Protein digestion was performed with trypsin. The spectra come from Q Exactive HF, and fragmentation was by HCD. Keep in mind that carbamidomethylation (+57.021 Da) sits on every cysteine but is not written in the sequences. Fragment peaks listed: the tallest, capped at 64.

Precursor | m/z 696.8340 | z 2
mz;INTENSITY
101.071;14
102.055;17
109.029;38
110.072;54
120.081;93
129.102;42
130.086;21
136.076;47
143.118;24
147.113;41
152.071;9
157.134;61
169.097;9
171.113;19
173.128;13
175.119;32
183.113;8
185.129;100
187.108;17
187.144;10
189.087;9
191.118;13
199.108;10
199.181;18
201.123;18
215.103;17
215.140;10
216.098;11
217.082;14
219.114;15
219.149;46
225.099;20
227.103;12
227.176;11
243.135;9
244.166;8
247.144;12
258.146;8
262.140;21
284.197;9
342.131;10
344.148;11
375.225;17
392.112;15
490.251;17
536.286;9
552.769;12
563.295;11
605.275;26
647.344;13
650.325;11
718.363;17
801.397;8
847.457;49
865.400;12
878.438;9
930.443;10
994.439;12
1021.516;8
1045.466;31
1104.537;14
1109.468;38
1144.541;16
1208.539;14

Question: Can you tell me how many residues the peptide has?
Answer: Length: 12 residues.

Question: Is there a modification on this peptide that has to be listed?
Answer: Yes, it carries oxidation on M6.

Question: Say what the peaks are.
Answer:
147.113,y(1)
262.140,y(2)
375.225,y(3)
490.251,y(4)
605.275,y(5)
718.363,y(6)
865.400,y(7)
994.439,y(8)
1109.468,y(9)
1208.539,y(10)
185.129,b(2)
284.197,b(3)
129.102,y(1)-H2O
130.086,y(1)-NH3
801.397,y(7)-CH4SO
930.443,y(8)-CH4SO
1045.466,y(9)-CH4SO
1144.541,y(10)-CH4SO
157.134,a(2)
344.148,int(VDE)
392.112,int(DEM(ox))
102.055,imm. E

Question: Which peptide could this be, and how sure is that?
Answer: LAVDEM(ox)IDDLDK
Confidence: 0.99

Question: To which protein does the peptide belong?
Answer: FAM161 homolog famh-136 (famh-136, P30629, Caenorhabditis elegans), residues 15 to 26.

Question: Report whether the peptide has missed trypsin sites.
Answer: No missed sites.